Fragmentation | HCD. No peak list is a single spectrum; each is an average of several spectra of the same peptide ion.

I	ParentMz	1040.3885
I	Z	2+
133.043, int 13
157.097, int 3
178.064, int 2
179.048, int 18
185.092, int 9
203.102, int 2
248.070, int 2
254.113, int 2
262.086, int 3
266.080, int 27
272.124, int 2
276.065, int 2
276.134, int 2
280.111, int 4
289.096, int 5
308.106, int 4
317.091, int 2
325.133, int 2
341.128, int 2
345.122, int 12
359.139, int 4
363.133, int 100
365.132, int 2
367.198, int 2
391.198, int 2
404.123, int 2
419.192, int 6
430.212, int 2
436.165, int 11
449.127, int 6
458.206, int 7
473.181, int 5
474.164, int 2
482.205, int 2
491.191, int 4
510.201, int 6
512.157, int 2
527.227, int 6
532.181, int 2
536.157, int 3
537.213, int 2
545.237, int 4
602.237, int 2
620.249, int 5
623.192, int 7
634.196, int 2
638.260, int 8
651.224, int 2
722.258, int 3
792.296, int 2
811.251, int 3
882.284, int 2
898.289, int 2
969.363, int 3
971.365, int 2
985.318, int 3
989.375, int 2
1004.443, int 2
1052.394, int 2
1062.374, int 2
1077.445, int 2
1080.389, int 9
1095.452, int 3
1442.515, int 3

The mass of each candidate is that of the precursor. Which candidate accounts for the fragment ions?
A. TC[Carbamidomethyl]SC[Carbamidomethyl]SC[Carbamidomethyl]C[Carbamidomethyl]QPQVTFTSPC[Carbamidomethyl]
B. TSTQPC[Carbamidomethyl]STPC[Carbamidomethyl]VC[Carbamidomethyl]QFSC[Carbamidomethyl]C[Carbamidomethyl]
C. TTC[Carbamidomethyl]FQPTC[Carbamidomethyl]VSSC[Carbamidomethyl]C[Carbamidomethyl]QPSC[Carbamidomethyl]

TTC[Carbamidomethyl]FQPTC[Carbamidomethyl]VSSC[Carbamidomethyl]C[Carbamidomethyl]QPSC[Carbamidomethyl], option C.

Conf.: almost certain
Peak identities:
m/z 179.048: y1
m/z 266.080: y2
m/z 491.191: y4
m/z 651.224: y5
m/z 811.251: y6
m/z 898.289: y7
m/z 985.318: y8
m/z 1442.515: y12
m/z 203.102: b2
m/z 363.133: b3
m/z 510.201: b4
m/z 638.260: b5
m/z 1095.452: b9
m/z 248.070: y2-H2O
m/z 473.181: y4-H2O
m/z 474.164: y4-NH3
m/z 634.196: y5-NH3
m/z 185.092: b2-H2O
m/z 345.122: b3-H2O
m/z 620.249: b5-H2O
m/z 1077.445: b9-H2O
m/z 482.205: a4
m/z 262.086: internal-TC[Carbamidomethyl]
m/z 276.134: internal-FQ
m/z 280.111: internal-C[Carbamidomethyl]F-CO
m/z 289.096: internal-C[Carbamidomethyl]Q
m/z 308.106: internal-C[Carbamidomethyl]F
m/z 341.128: internal-PTC[Carbamidomethyl]-H2O
m/z 359.139: internal-PTC[Carbamidomethyl]
m/z 436.165: internal-C[Carbamidomethyl]FQ
m/z 449.127: internal-C[Carbamidomethyl]C[Carbamidomethyl]Q
m/z 458.206: internal-PTC[Carbamidomethyl]V
m/z 536.157: internal-SC[Carbamidomethyl]C[Carbamidomethyl]Q
m/z 537.213: internal-TC[Carbamidomethyl]FQ
m/z 545.237: internal-PTC[Carbamidomethyl]VS
m/z 133.043: imm(C(cam))